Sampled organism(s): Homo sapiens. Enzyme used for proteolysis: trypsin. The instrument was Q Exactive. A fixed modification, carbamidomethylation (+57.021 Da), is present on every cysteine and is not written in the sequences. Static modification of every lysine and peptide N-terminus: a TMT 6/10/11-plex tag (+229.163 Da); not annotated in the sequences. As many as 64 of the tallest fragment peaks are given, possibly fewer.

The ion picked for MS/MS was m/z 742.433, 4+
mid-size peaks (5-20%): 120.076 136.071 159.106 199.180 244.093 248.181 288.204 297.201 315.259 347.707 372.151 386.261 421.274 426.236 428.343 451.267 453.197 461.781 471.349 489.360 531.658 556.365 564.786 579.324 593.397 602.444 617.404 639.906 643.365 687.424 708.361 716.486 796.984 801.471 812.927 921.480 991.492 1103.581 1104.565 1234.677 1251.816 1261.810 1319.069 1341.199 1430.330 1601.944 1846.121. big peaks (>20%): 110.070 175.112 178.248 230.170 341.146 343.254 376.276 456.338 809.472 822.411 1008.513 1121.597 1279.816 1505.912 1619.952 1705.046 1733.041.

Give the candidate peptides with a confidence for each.
1) IIHTDIKPENILLSVNEQYIR	99%

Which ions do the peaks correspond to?
b7: 1279.82
whole tag: 230.17
b10: 1619.95
y8: 1008.51
Imm-H: 110.07
b5: 809.47
y6: 822.41
a11: 1705.05
b11: 1733.04
b2: 456.34
y9: 1121.60
int PEN: 341.15
b9: 1505.91
b1: 343.25
a7: 1251.82
y4: 579.32
y7: 921.48
b10-H2O: 1601.94
b12: 1846.12
b6++: 461.78
b3: 593.40
a1: 315.26
b3++: 297.20
y3: 451.27
int TDIK: 687.42
y8-NH3: 991.49
y9-NH3: 1104.57
y10: 1234.68
b10-H2O++: 801.47
y5: 708.36
a2: 428.34
y2: 288.20
b7-H2O: 1261.81
int NEQ: 372.15
int EN: 244.09
int IK: 471.35
y9-H2O: 1103.58

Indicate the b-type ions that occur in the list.
b1, b2, b3, b5, b6, b7, b9, b10, b11 and b12.

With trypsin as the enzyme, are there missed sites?
Missed cleavages: none.